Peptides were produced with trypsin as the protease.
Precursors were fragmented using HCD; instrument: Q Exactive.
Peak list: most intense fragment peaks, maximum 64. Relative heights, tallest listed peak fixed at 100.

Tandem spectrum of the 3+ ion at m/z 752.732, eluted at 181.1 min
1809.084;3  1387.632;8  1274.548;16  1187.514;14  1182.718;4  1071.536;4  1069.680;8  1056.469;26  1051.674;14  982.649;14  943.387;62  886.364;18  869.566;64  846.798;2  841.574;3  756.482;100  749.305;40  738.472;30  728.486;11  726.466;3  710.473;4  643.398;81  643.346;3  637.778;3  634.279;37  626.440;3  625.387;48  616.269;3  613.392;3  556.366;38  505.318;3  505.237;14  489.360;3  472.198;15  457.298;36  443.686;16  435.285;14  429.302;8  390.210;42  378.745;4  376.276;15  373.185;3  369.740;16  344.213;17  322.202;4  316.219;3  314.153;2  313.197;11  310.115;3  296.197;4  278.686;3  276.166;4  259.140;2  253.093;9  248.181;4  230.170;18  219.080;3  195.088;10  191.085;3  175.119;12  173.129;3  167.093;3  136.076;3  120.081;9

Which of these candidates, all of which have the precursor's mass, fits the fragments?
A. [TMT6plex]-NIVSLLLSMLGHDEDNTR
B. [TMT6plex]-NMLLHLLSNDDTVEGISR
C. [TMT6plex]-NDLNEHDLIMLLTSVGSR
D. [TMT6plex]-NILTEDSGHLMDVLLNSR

The answer is A, [TMT6plex]-NIVSLLLSMLGHDEDNTR. Count the b and y ions that match: 23 for A, 2 for B, 2 for C and 3 for D.

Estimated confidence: 0.99
Labelled peaks: {"756.482": "b5", "643.398": "b4", "869.566": "b6", "943.387": "y8", "625.387": "b4-H2O", "390.210": "y3", "749.305": "y6", "556.366": "b3", "634.279": "y5", "457.298": "b2", "738.472": "b5-H2O", "1056.469": "y9", "886.364": "y7", "230.170": "intact tag", "344.213": "b1", "1274.548": "y11", "443.686": "y7++", "472.198": "y8++", "1187.514": "y10", "1051.674": "b8-H2O", "982.649": "b7", "505.237": "y4", "175.119": "y1", "728.486": "a5", "195.088": "int. GH", "253.093": "int. HD", "1069.680": "b8", "1387.632": "y12", "429.302": "a2", "276.166": "y2", "1182.718": "b9-H2O", "316.219": "a1", "616.269": "y5-H2O", "167.093": "int. GH-CO", "841.574": "a6", "219.080": "int. SM", "637.778": "y11++", "373.185": "y3-NH3", "191.085": "int. SM-CO", "310.115": "int. GHD", "259.140": "y2-NH3"}